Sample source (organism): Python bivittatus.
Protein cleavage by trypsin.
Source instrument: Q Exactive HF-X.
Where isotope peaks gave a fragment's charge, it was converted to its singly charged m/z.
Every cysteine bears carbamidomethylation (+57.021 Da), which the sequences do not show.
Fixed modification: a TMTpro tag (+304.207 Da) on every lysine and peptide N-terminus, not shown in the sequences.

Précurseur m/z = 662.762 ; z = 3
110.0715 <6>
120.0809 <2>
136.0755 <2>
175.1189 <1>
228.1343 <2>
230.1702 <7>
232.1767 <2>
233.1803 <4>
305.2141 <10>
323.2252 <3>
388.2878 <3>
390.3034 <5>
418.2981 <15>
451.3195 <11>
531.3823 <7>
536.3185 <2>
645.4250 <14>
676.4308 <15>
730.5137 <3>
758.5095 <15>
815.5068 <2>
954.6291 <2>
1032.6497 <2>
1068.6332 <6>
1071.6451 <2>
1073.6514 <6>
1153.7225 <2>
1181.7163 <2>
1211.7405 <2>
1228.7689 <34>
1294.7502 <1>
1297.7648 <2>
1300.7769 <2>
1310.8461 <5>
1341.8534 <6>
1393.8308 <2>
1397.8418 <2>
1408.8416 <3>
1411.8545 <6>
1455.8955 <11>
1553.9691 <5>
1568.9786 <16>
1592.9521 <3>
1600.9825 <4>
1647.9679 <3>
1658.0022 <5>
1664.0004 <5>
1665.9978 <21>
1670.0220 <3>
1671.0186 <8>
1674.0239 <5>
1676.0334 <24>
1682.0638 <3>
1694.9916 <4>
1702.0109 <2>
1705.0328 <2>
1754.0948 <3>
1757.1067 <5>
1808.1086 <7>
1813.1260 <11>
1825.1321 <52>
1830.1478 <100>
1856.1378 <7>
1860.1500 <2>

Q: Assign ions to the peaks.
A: 451.3195: y1 +K | 676.4308: y3 +PQ | 1032.6497: y6 +SLR | 1228.7689: y8 +PV | 1341.8534: y9 +L | 1455.8955: y10 +N | 1568.9786: y11 +L | 418.2981: b1 +L | 531.3823: b2 +L | 645.4250: b3 +N | 758.5095: b4 +L | 954.6291: b6 +PV | 1310.8461: b9 +SLR | 815.5068: y4-NH3 | 1211.7405: y8-NH3 | 390.3034: a1 | 730.5137: a4 | 305.2141: cleaved tag

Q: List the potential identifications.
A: LLNLPVSLRPQK 99%

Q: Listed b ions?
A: b1, b2, b3, b4, b6 and b9.

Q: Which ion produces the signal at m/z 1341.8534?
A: m/z 1341.8534, ion y9, the last 9 residues (LPVSLRPQK), charge 1+.

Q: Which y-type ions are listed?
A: y1, y3, y6, y8, y9, y10 and y11.

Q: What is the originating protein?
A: Trafficking protein particle complex subunit 9 (TRAPPC9, A0A9F5MVL9), residues 545 to 556.